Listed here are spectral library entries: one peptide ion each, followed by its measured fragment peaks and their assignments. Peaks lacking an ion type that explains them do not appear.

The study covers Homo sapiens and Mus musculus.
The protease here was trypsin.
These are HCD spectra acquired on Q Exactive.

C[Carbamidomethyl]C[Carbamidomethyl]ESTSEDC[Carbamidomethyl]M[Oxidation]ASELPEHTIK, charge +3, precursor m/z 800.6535
[130.086,58] "y1-17"
[133.043,341] "a1"
[147.113,140] "y1"
[199.072,60] "int(ES-18)"
[217.083,58] "int(ES)"
[293.072,59] "a2"
[321.069,379] "b2"
[332.110,55] "int(SED)"
[361.245,47] "y3"
[364.163,46] "int(PEH)"
[419.245,40] "y7(2+)"
[450.110,240] "b3"
[498.302,57] "y4"
[537.143,50] "b4"
[627.341,44] "y5"
[716.329,65] "y12(2+)"
[724.402,1000] "y6"
[837.486,284] "y7"
[948.516,68] "y8-18"
[951.277,47] "b8-18"
[966.522,145] "y8"
[969.283,53] "b8"
[975.922,137] "y17(2+)"
[1040.446,57] "y18(2+)"
[1053.567,270] "y9"
[1124.593,414] "y10"
Conf.: 99%

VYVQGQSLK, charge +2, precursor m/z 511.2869
[101.071,56] "imm Q"
[129.103,66] "y1-18"
[130.086,46] "y1-17"
[136.076,1000] "imm Y"
[147.113,91] "y1"
[201.124,13] "int(SL)"
[228.135,76] "int(VQ)"
[235.144,904] "a2"
[260.197,25] "y2"
[263.139,486] "b2"
[273.120,13] "int(GQS)"
[314.149,18] "int(QGQ)"
[347.230,56] "y3"
[362.207,24] "b3"
[380.221,22] "y7(2+)"
[413.212,12] "int(VQGQ)"
[532.309,237] "y5"
[642.354,45] "y6-18"
[643.343,132] "y6-17"
[660.368,187] "y6"
[741.423,21] "y7-18"
[759.436,447] "y7"
[922.495,94] "y8"
Conf.: 99%

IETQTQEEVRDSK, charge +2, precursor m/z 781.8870
[129.103,416] "y1-18"
[130.087,112] "y1-17"
[147.113,409] "y1"
[215.139,702] "a2"
[230.114,439] "int(TQ)"
[234.145,1000] "y2"
[243.134,891] "b2"
[454.227,84] "b4-18"
[505.273,308] "y4"
[601.790,98] "y10-17(2+)"
[604.342,132] "y5"
[651.814,93] "y11-18(2+)"
[652.317,93] "y11-17(2+)"
[660.824,800] "y11(2+)"
[716.332,76] "y12-18(2+)"
[725.343,132] "y12(2+)"
[733.385,267] "y6"
[772.882,115] "precursor-18(2+)"
[862.421,310] "y7"
[990.478,334] "y8"
[1091.531,593] "y9"
[1219.603,113] "y10"
[1320.633,298] "y11"
[1329.620,331] "b11"
Conf.: 99%